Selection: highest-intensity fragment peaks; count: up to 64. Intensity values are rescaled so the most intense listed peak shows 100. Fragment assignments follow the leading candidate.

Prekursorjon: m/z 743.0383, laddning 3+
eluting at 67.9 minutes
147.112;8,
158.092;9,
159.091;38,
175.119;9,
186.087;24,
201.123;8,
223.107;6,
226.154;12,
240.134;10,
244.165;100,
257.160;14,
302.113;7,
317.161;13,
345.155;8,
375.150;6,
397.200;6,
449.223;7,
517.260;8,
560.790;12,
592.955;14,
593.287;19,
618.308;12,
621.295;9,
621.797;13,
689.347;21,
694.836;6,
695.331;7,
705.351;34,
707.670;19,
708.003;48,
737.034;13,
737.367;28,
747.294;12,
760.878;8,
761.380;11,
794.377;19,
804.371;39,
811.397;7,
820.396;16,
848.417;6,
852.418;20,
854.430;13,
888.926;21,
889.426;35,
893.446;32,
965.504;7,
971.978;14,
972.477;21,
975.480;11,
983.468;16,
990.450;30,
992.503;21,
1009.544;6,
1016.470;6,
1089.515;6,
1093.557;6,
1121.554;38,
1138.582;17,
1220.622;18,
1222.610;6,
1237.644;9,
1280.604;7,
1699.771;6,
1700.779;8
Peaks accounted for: 147.112 (y_1+ +K) | 244.165 (y_2+ +P) | 517.260 (y_5+ +SAD) | 618.308 (y_6+ +T) | 689.347 (y_7+ +A) | 804.371 (y_8+ +D) | 990.450 (y_9+ +W) | 1089.515 (y_10+ +V) | 971.978 (y_18++) | 186.087 (b_1+ +(+57.02)-Q) | 811.397 (b_7+) | 1009.544 (b_9+ +VV) | 1138.582 (b_10+ +E) | 1237.644 (b_11+ +V) | 226.154 (y_2-H2O+) | 794.377 (b_7-NH3+) | 397.200 (b_7-H2O++) | 893.446 (b_8-NH3+) | 1121.554 (b_10-NH3+) | 560.790 (b_10-H2O++) | 1220.622 (b_11-NH3+) | 760.878 (b_13-H2O++) | 983.468 (b_18-H2O++) | 158.092 (a_1+) | 257.160 (a_2+) | 737.034 (parent-H2O+++) | 737.367 (parent-NH3+++) | 302.113 (internal-WD) | 375.150 (internal-DATS) | 159.091 (imm. W) | 761.380 (b_13-H2O++ isotope) | 972.477 (y_18++ isotope)
Likeliest peptide: (+57.02)-QVSARPDVVEVWDATSADPK
Estimated confidence: about even, 60%
Precursor neutral mass: 2226.093 Da

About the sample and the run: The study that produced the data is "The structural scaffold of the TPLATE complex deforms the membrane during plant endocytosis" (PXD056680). Sample origin: Arabidopsis thaliana. The protein sample was treated with trypsin for digestion.